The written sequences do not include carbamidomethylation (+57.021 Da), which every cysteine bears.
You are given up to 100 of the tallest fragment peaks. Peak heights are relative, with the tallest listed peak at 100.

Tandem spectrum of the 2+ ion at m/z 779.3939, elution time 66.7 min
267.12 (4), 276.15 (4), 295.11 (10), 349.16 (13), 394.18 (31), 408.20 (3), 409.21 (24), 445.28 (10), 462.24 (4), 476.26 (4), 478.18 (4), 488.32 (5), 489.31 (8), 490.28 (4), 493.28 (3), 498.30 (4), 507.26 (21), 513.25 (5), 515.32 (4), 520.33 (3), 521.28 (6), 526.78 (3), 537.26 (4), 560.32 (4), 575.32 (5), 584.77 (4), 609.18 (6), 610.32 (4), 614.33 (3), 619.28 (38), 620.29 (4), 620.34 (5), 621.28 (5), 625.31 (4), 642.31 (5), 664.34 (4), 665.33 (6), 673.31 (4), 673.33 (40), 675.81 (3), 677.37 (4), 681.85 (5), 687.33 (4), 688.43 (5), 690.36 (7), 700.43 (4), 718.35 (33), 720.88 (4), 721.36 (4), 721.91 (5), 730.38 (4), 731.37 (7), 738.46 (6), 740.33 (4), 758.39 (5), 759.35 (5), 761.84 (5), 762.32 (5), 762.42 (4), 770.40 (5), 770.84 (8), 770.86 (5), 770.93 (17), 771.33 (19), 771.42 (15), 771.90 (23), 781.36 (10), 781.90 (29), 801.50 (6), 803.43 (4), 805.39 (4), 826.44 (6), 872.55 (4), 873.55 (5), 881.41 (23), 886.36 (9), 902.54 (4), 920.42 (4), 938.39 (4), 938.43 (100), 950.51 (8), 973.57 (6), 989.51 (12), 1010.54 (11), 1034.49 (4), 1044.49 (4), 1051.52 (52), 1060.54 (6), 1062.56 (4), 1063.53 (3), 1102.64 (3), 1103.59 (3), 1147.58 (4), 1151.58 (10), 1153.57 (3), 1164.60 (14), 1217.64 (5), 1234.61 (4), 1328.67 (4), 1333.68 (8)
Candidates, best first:
1) VMYLLGYVSNENR | 99%
Mods: none | Chemical formula: C69H108N18O21S | Precursor error: +4.8 ppm | Explained intensity: 38% | Backbone bonds with an ion: 7 of 12 | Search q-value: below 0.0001 | Order taken from the database: V1-M2, S9-R13
Fragment matches:
y(5)	619.28
y(6)	718.35
y(7)	881.41
y(8)	938.43
y(9)	1051.52
y(10)	1164.60
y(11)++	664.34
b(3)	394.18
b(4)	507.26
b(5)	620.34
b(6)	677.37
y(8)-H2O	920.42
y(9)-NH3	1034.49
y(10)-NH3	1147.58
internal MYL	408.20
internal MYLL	521.28

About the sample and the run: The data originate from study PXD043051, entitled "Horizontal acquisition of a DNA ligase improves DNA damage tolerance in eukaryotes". Taxon: Adineta vaga. Conditions of this sample: material: whole animal soluble protein extract. The digest was prepared with trypsin. Note that the instrument was timsTOF Pro.